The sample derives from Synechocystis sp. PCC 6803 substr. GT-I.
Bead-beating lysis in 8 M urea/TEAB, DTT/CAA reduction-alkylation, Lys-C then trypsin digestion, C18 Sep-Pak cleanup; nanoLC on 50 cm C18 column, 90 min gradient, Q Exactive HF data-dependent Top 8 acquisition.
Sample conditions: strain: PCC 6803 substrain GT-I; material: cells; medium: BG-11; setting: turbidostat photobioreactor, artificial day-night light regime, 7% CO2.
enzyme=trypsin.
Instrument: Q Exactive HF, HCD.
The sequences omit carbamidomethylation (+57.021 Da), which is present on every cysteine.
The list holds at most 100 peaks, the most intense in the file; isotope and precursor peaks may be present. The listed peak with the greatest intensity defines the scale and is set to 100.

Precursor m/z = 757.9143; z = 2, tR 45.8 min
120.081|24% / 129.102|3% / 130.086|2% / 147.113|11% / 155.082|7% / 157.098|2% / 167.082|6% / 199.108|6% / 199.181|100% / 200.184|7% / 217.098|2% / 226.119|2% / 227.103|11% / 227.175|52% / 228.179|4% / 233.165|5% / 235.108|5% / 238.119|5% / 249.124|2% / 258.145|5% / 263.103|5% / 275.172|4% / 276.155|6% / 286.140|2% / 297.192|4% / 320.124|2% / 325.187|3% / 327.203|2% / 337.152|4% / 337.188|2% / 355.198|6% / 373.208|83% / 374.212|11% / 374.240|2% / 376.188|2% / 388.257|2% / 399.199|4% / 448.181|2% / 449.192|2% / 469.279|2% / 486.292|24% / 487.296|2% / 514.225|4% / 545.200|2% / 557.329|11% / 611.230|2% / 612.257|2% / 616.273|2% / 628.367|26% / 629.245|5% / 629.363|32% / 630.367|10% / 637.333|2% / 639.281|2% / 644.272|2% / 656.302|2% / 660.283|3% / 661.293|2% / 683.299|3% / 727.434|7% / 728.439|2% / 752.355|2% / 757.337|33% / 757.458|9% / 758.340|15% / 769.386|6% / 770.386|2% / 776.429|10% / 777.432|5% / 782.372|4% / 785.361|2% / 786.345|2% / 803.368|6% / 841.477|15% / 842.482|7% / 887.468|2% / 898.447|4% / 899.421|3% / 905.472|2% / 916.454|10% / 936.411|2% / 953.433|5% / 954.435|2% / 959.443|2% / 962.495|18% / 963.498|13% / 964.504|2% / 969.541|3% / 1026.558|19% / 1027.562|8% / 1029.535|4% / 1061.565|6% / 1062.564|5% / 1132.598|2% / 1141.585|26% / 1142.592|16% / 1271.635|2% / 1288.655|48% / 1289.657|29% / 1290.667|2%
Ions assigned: 147.113 is y1, 276.155 is y2, 373.208 is y3, 486.292 is y4, 557.329 is y5, 628.367 is y6, 727.434 is y7, 841.477 is y8, 969.541 is y9, 1026.558 is y10, 1141.585 is y11, 1288.655 is y12, 227.175 is b2, 374.240 is b3, 887.468 is b8, 1029.535 is b10, 129.102 is y1-H2O, 130.086 is y1-NH3, 258.145 is y2-H2O, 355.198 is y3-H2O, 1271.635 is y12-NH3, 199.181 is a2, 199.108 is int. PE-CO, 227.103 is int. PE, 235.108 is int. FD-CO, 263.103 is int. FD, 320.124 is int. FDG, 376.188 is int. IFD, 399.199 is int. GQNV, 448.181 is int. FDGQ, 120.081 is immonium F, 200.184 is a2 isotope, 228.179 is b2 isotope, 374.212 is y3 isotope, 487.296 is y4 isotope, 728.439 is y7 isotope, 842.482 is y8 isotope, 1027.562 is y10 isotope, 1142.592 is y11 isotope, 1289.657 is y12 isotope, 1290.667 is y12 2nd isotope
Plausible peptides:
1. IIFDGQNVAALPEK	0.99
Mods: none; Formula: C69H111N17O21; Calculated monoisotopic mass: 1513.8140 Da; Explained intensity: 67%; Bonds covered: 12 of 13; Protein match: ABC transporter (sll1927, P73220); Organism: Synechocystis sp.; Stretches of unproven order: none